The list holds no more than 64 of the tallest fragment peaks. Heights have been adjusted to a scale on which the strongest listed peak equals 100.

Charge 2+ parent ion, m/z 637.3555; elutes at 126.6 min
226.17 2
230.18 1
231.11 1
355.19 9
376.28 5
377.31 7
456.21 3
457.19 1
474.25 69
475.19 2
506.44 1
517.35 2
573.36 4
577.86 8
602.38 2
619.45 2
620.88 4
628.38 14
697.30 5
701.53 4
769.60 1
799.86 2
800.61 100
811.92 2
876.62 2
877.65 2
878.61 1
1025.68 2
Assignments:
377.31 → y3 +QET
474.25 → y4 +P
573.36 → y5 +V
602.38 → b3 +(tmt)-LMQ
701.53 → b4 +V
1025.68 → b7 +VPQ
800.61 → b5 or y7
628.38 → parent-H2O^2
475.19 → y4+i
Putative peptide: (tmt)-LMQVVPQET
Confidence: 0.99
Chemical formula: C53[13C]4H97N12[15N]O17S
Matched intensity: 79%
Cleavages seen: 5 of 8
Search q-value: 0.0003
Source protein: Large neutral amino acids transporter small subunit 1 (SLC7A5, Q01650)
Position in protein: 499-507

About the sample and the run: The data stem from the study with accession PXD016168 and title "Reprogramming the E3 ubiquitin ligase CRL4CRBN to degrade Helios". Sample origin: Homo sapiens. Recorded for this sample: run type: fraction series; strain: Jurkat; material: cells; health: T-cell acute lymphoblastic leukemia cell line; time: 4 hours; tmt channels: vehicle (DMSO) x3, ALV1 1 µM, ALV2 1 µM; fraction: 13. Protein digestion was performed with trypsin. Data were collected with CID fragmentation on Orbitrap Fusion Lumos. Fragment masses are of low resolution, good to about 0.5 m/z.